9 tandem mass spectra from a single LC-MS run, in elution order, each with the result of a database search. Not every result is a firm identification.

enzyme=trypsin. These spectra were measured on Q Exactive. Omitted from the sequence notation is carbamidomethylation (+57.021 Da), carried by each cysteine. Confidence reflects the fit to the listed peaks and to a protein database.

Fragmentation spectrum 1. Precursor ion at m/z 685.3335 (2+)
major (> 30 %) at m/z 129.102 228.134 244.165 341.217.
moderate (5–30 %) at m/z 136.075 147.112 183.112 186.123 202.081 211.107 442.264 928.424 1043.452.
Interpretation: LNVDENNETPPK, probability 99%
Theoretical neutral mass: 1368.6521 Da
Explained peaks: {"147.112": "y1 +K", "244.165": "y2 +P", "341.217": "y3 +P", "442.264": "y4 +T", "928.424": "y8", "1043.452": "y9 +D", "228.134": "b2 +LN", "129.102": "y1-H2O", "211.107": "b2-NH3"}

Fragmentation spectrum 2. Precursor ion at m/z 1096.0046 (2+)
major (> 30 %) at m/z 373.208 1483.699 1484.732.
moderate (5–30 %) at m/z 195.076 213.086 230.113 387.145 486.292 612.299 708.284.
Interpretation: YGETQEPSSDPATNEVLPEK, probability 60%
Explained peaks: {"373.208": "y3 +PEK", "486.292": "y4 +L", "1483.699": "y14", "708.284": "b6", "213.086": "internal DP", "230.113": "internal TQ", "612.299": "internal PATNEV"}

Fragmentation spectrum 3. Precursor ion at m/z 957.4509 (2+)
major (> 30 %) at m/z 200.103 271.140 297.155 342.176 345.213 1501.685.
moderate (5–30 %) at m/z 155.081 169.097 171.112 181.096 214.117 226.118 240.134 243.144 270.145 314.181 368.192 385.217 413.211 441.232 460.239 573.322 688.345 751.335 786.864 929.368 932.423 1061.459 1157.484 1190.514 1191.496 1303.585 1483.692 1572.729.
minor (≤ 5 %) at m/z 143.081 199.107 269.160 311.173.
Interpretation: GIGNGGGFKM[Oxidation]M[Oxidation]LEDRSGR, probability 40%
Explained peaks: {"1572.729": "y14", "786.864": "y14++", "171.112": "b2 +GI", "342.176": "b4 +GN", "314.181": "a4"}

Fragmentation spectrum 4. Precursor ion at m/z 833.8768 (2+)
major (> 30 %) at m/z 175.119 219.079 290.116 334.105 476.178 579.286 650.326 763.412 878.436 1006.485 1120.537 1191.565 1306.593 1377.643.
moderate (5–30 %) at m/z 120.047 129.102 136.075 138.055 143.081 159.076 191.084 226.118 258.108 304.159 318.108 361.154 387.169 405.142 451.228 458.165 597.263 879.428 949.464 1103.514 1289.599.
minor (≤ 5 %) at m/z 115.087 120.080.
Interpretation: unassigned

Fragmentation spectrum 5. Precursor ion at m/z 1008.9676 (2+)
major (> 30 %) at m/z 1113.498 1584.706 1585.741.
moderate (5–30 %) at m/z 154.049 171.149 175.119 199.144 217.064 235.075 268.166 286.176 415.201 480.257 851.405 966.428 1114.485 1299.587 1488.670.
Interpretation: VVSM[Oxidation]PSTSVFDQQDAAYR, probability 99%
Theoretical neutral mass: 2015.9259 Da
Explained peaks: {"175.119": "y1 +R", "480.257": "y4 +AAY", "851.405": "y7 +QQD", "966.428": "y8 +D", "1113.498": "y9 +F", "1299.587": "y11 +SV", "199.144": "b2 +VV", "286.176": "b3 +S", "268.166": "b3-H2O", "415.201": "b4-H2O", "171.149": "a2", "217.064": "internal SM[Oxidation]-H2O", "235.075": "internal SM[Oxidation]"}

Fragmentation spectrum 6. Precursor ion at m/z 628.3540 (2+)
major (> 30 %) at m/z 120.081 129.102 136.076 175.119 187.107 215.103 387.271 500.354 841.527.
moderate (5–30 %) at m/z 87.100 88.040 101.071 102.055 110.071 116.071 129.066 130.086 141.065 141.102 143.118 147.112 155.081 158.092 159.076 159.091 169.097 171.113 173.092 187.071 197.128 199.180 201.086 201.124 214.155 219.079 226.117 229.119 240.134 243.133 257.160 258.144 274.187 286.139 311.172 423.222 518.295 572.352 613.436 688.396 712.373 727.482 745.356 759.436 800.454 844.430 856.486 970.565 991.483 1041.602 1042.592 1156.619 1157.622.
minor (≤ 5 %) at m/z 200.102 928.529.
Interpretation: VDAENNLLLVR, probability 99%
Theoretical neutral mass: 1254.6932 Da
Explained peaks: {"175.119": "y1 +R", "274.187": "y2 +V", "387.271": "y3 +L", "500.354": "y4 +L", "613.436": "y5 +L", "727.482": "y6 +N", "841.527": "y7 +N", "970.565": "y8 +E", "1041.602": "y9 +A", "1156.619": "y10 +D", "215.103": "b2 +VD", "286.139": "b3 +A", "158.092": "y1-NH3", "257.160": "y2-NH3", "187.107": "a2", "258.144": "a3", "159.076": "internal DA-CO", "173.092": "internal AE-CO", "187.071": "internal DA", "201.086": "internal AE", "88.040": "Imm-D", "102.055": "Imm-E", "1157.622": "y10 M+1"}
Likely also present: QALDDGLKDAPAAVETIR, 3+, precursor 628.33. Ions: b2 200.102, y4 518.295, y6 688.396, y7 759.436, y8 856.486

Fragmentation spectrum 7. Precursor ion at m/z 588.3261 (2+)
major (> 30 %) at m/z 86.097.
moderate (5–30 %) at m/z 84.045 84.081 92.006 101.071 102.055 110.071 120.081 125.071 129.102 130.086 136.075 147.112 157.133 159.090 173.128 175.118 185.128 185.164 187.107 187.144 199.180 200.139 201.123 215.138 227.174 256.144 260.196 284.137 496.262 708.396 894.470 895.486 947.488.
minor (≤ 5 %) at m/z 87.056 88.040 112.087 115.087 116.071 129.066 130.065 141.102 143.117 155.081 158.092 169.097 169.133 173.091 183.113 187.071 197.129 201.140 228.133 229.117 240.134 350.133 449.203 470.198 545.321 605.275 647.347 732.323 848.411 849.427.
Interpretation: IAPWGEYVIK, probability 75%
Explained peaks: {"147.112": "y1 +K", "260.196": "y2 +I", "708.396": "y6", "894.470": "y7 +W", "496.262": "y8++ +P", "185.128": "b2 +IA", "129.102": "y1-H2O", "130.086": "y1-NH3", "157.133": "a2", "141.102": "internal AP-CO", "169.097": "internal AP", "187.071": "internal GE", "256.144": "internal PW-CO", "284.137": "internal PW", "350.133": "internal GEY", "449.203": "internal GEYV", "470.198": "internal PWGE", "84.045": "Imm-E-H2O", "84.081": "Imm-K-NH3", "86.097": "Imm-L/I", "102.055": "Imm-E", "136.075": "Imm-Y", "159.090": "Imm-W"}

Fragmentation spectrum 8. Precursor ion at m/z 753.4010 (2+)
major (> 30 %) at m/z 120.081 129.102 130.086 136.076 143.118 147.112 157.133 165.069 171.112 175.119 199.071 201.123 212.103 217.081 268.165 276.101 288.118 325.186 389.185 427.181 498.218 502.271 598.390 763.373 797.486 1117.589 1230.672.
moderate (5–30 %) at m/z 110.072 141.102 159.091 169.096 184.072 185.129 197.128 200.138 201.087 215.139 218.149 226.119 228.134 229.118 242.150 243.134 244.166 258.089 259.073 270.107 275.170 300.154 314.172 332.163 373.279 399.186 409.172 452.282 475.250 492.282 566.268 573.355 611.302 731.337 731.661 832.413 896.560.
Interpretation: M[Oxidation]QLNSTEIAELIK, probability 50%
Explained peaks: {"147.112": "y1 +K", "373.279": "y3 +LI", "573.355": "y5 +AE", "1117.589": "y10", "1230.672": "y11 +L", "276.101": "b2 +M[Oxidation]Q", "389.185": "b3 +L", "129.102": "y1-H2O", "130.086": "y1-NH3", "797.486": "y7-H2O", "212.103": "b2-CH4SO", "258.089": "b2-H2O", "259.073": "b2-NH3", "325.186": "b3-CH4SO", "314.172": "internal EIA"}

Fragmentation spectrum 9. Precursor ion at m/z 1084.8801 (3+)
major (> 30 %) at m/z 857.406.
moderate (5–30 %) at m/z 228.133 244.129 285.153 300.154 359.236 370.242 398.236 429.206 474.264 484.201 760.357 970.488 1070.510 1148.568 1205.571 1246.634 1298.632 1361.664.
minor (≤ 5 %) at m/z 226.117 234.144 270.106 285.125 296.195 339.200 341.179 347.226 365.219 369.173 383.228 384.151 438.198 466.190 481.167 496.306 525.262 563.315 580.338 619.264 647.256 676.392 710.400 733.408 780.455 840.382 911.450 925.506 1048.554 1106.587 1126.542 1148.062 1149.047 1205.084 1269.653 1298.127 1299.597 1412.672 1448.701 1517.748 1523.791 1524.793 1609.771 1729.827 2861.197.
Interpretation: NLGIPVVSIVDTNSNPDGVDYIIPGNDDAIR, probability 90%
Theoretical neutral mass: 3251.6310 Da
Explained peaks: {"359.236": "y3 +AIR", "474.264": "y4 +D", "760.357": "y7 +GND", "857.406": "y8 +P", "429.206": "y8++", "970.488": "y9 +I", "1246.634": "y11 +YI", "1361.664": "y12 +D", "1517.748": "y14 +GV", "1729.827": "y16 +PD", "228.133": "b2 +NL", "285.153": "b3 +G", "398.236": "b4 +I", "780.455": "b8", "1523.791": "b15", "840.382": "y8-NH3", "676.392": "b7-NH3", "370.242": "a4", "270.106": "internal PDG", "296.195": "internal PVV", "300.154": "internal DAI", "369.173": "internal PDGV", "383.228": "internal PVVS", "384.151": "internal NPDG", "484.201": "internal PDGVD", "496.306": "internal PVVSI", "1524.793": "b15 M+1"}